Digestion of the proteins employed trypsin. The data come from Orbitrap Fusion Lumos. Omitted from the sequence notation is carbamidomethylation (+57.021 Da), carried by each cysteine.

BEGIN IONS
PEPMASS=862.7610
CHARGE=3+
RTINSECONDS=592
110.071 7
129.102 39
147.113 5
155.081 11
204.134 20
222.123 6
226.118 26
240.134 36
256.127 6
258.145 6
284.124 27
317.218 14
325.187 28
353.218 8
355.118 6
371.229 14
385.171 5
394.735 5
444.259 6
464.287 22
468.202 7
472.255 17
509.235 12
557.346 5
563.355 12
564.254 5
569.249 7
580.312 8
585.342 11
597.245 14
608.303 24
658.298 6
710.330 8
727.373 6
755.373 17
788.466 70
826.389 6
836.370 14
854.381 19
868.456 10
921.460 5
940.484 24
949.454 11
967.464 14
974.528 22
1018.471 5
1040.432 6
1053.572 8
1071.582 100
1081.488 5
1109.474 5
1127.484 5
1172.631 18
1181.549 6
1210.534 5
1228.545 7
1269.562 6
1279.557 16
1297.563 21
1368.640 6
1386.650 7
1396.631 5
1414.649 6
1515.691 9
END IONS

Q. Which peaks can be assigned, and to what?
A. immonium H (110.07) | y(1)-H2O (129.10) | y(1) (147.11) | internal PG (155.08) | y(2) (204.13) | internal PQ (226.12) | b(2)-H2O (240.13) | internal TPG (256.13) | b(2) (258.15) | internal PGE (284.12) | y(3) (317.22) | internal PQV (325.19) | b(3)-H2O (353.22) | internal GCH (355.12) | b(3) (371.23) | internal TPGE (385.17) | y(7) 2+ (394.74) | y(4) (464.29) | internal GCHI (468.20) | internal PQVF (472.26) | internal PGEPQ (509.24) | y(5) (563.36) | b(9) 2+ (564.25) | internal PQVFL (585.34) | internal PGEPQV (608.30) | b(11) 2+ (658.30) | y(7) (788.47) | b(15)-H2O 2+ (826.39) | b(7)-H2O (836.37) | b(7) (854.38) | b(8)-H2O (949.45) | b(8) (967.46) | y(9) (974.53) | y(10)-H2O (1053.57) | y(10) (1071.58) | y(11) (1172.63) | b(10)-H2O (1210.53) | b(10) (1228.55) | b(11)-H2O (1297.56) | a(12) (1386.65) | b(12)-H2O (1396.63) | b(12) (1414.65) | b(13) (1515.69)

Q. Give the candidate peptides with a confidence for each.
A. EKIEGCHICTSVTPGEPQVFLGK
Confidence in the match: 0.99

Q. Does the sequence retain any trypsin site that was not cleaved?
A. Missed after K2; count 1.

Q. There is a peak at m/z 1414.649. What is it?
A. Ion b(12) is the peak at m/z 1414.649: the first 12 residues (EKIEGCHICTSV), charge 1+.

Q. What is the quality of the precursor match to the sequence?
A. The mass error is -0.2 ppm, as the calculated m/z is 862.7612.

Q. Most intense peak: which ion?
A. m/z 1071.582 is y(10): the last 10 residues (PGEPQVFLGK), charge 1+.